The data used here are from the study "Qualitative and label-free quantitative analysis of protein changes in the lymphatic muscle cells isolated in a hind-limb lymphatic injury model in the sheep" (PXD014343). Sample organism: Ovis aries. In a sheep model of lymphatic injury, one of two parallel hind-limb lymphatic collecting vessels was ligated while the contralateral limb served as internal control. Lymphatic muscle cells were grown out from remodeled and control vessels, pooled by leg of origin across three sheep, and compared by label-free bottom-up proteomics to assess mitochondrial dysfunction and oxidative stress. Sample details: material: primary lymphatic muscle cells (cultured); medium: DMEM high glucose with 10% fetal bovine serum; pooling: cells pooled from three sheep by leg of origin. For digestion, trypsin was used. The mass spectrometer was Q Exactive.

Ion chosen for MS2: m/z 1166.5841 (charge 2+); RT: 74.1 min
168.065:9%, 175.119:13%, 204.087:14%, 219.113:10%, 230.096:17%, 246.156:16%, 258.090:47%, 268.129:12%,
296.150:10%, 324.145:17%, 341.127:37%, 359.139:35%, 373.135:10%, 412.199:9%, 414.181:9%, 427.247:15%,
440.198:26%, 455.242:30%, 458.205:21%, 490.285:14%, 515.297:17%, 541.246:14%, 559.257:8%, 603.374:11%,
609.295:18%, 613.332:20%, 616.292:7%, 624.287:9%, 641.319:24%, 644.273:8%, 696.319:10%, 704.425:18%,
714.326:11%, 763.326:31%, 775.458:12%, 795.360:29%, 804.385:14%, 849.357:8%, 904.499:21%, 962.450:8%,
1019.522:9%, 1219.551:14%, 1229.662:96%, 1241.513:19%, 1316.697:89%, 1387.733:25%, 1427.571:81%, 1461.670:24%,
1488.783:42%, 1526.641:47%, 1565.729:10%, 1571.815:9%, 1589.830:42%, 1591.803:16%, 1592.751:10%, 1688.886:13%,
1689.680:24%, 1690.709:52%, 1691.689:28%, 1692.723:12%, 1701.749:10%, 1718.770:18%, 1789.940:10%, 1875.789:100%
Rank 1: GEVPC[Carbamidomethyl]TVTTASPLDEATLTELK (prob. 0.99)
Mods: carbamidomethylation on C5
Molecular formula: C99H166N24O38S
Theoretical neutral mass: 2331.1516 Da
Precursor error: +0.9 ppm
Bonds covered: 13 of 21
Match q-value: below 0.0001
Assigned peaks:
  268.129 b3-H2O
  341.127 int. PC[Carbamidomethyl]T-H2O
  359.139 int. PC[Carbamidomethyl]T
  458.205 int. VPC[Carbamidomethyl]T
  490.285 y4
  559.257 int. PC[Carbamidomethyl]TVT
  603.374 y5
  644.273 b6
  704.425 y6
  775.458 y7
  904.499 y8
  1019.522 y9
  1229.662 y11
  1316.697 y12
  1387.733 y13
  1488.783 y14
  1571.815 y15-H2O
  1589.830 y15
  1688.886 y16
  1789.940 y17
Likely interfering peptide: AFVHWYVGEGMEEGEFSEAR/2 at m/z 1165.51, with y1 175.119, b2 219.113, y2 246.156, b4 455.242, b5 641.319, y7 795.360, b6 804.385, y11 1241.513, y13 1427.571, y14 1526.641, y16 1875.789